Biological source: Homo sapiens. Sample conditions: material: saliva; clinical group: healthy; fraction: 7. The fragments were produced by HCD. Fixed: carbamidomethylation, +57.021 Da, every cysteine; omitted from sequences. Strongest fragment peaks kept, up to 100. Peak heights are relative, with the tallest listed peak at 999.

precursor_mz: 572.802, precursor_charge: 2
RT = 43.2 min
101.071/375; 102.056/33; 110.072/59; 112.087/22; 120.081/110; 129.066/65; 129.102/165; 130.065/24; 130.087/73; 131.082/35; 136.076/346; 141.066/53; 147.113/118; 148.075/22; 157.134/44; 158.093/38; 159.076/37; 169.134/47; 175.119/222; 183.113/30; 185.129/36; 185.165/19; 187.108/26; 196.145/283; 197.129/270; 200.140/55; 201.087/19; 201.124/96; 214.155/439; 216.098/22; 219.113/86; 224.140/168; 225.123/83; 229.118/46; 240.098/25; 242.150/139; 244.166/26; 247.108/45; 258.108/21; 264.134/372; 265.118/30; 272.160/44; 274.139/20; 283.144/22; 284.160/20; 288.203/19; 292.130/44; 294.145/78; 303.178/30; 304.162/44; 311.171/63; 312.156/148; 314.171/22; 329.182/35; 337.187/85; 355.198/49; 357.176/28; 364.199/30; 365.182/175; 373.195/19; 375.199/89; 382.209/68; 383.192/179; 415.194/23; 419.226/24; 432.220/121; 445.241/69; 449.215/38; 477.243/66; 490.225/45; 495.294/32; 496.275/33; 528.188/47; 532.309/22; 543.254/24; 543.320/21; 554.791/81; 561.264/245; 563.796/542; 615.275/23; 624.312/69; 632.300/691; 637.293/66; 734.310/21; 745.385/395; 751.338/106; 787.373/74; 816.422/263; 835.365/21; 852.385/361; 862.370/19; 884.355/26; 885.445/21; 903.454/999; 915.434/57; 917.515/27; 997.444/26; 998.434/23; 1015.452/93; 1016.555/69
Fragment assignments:
175.119	y1
304.162	y2
432.220	y3
561.264	y4
632.300	y5
745.385	y6
373.195	y6++
816.422	y7
903.454	y8
242.150	b2
329.182	b3
158.093	y1-NH3
415.194	y3-NH3
543.254	y4-H2O
615.275	y5-NH3
885.445	y8-H2O
224.140	b2-H2O
225.123	b2-NH3
311.171	b3-H2O
312.156	b3-NH3
382.209	b4-H2O
383.192	b4-NH3
495.294	b5-H2O
496.275	b5-NH3
101.071	a1
214.155	a2
563.796	precursor-H2O++
131.082	int SA-CO
141.066	int SA-H2O
157.134	int AL-CO
159.076	int SA
183.113	int LS-H2O
185.129	int AL
201.087	int AE
201.124	int LS
240.098	int EQ-H2O
258.108	int EQ
272.160	int LSA
314.171	int LAE
102.056	imm E
112.087	imm R-NH3
Putative IDs:
#1 QLSALAEQQ[+0.9840]R (prob. 0.80)
#2 QLSALAEQ[+0.9840]QR (prob. 0.20)
Neutral mass: 1143.589 Da